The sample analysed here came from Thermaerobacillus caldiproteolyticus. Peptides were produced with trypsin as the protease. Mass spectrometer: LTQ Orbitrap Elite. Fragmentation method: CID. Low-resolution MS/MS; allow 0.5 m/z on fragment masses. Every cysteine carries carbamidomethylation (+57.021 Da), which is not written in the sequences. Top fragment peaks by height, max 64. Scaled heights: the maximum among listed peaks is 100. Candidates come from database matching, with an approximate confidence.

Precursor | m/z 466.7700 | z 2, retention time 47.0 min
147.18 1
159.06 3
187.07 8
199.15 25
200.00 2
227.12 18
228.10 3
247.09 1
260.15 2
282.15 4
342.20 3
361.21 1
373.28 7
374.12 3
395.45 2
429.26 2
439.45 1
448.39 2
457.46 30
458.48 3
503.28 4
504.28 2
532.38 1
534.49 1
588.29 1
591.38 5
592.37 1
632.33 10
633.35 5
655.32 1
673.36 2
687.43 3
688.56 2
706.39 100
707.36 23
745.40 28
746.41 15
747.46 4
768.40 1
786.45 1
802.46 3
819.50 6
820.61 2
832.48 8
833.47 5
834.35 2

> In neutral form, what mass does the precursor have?
M = (m/z − 1.00728) × 2 = 931.525 Da.

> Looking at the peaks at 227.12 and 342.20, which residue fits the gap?
The spacing of 115.08 matches aspartate (D), whose residue mass is 115.03.

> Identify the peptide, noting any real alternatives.
IIDTELTK [high, 90%]

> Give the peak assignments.
y1 = 147.18 | a2 = 199.15 | b2 = 227.12 | b3 = 342.20 | precursor-H2O 2+ = 457.46 | y5 = 591.38 | y5 13C = 592.37 | y6 = 706.39 | y6 13C = 707.36 | b7 = 786.45 | y7-NH3 = 802.46 | y7 = 819.50 | y7 13C = 820.61

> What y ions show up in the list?
y1, y5, y6 and y7.

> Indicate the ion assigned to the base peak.
The ion at m/z 706.39 is y6, corresponding to the last 6 residues (DTELTK), charge 1+.